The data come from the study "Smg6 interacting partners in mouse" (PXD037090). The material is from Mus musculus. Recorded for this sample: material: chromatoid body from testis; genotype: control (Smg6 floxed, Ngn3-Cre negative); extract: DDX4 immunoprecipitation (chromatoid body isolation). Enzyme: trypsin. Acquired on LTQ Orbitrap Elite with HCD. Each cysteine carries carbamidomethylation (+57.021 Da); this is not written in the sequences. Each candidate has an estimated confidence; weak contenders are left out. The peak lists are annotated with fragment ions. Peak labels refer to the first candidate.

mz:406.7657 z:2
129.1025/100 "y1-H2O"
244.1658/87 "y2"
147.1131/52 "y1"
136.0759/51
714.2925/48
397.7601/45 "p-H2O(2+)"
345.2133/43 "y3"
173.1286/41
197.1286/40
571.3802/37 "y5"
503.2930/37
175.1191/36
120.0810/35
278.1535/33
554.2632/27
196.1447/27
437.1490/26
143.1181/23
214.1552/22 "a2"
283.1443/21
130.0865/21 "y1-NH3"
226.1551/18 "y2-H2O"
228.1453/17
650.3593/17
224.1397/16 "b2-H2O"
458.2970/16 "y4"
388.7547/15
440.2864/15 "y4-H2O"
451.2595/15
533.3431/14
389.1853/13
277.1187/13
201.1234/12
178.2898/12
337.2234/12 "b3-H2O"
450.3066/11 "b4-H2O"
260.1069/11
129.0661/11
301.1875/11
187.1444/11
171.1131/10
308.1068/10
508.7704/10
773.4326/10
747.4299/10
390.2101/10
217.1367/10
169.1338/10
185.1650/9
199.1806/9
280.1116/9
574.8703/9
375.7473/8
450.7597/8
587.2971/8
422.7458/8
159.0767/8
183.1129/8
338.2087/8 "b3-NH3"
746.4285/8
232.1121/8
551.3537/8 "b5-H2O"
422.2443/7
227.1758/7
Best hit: QILLTPK
Certainty: 99%
Modified residues: none
Chemical formula: C38H69N9O10
Theoretical neutral mass: 811.5167 Da
Precursor error: +0.1 ppm
Share of listed intensity explained: 39%
Cleavages seen: 5 of 6
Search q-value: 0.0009
Taxon: Mus musculus
Measured neutral mass: 811.517 Da